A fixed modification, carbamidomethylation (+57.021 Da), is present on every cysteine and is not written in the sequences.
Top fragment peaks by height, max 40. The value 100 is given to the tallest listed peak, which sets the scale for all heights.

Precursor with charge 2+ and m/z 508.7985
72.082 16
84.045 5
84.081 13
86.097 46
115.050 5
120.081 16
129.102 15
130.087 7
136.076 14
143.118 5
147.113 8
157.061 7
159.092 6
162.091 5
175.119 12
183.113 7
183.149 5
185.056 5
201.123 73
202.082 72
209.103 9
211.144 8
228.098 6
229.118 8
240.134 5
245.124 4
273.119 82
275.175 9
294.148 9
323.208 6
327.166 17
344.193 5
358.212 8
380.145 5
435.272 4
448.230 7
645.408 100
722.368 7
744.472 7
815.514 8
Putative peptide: SNAVPLFLR
Conf.: 99%
Could also be: none
Modifications: none
Chemical formula: C47H77N13O12
Monoisotopic mass: 1015.5815 Da
Intensity explained: 61%
Residues the ladder does not order: S1-N2, P5-L6, F7-L8
Explained peaks: 72.08 is V immonium | 86.10 is L/I immonium | 120.08 is F immonium | 175.12 is y(1) | 183.15 is PL-CO internal | 185.06 is b(2)-NH3 | 202.08 is b(2) | 211.14 is PL internal | 245.12 is a(3) | 273.12 is b(3) | 323.21 is y(5)²⁺ | 358.21 is PLF internal | 435.27 is y(3) | 645.41 is y(5) | 744.47 is y(6) | 815.51 is y(7)

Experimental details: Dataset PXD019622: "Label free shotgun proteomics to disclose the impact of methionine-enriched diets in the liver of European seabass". The sample is from Dicentrarchus labrax. Proteolysis was carried out with trypsin. Analysis was carried out on Q Exactive.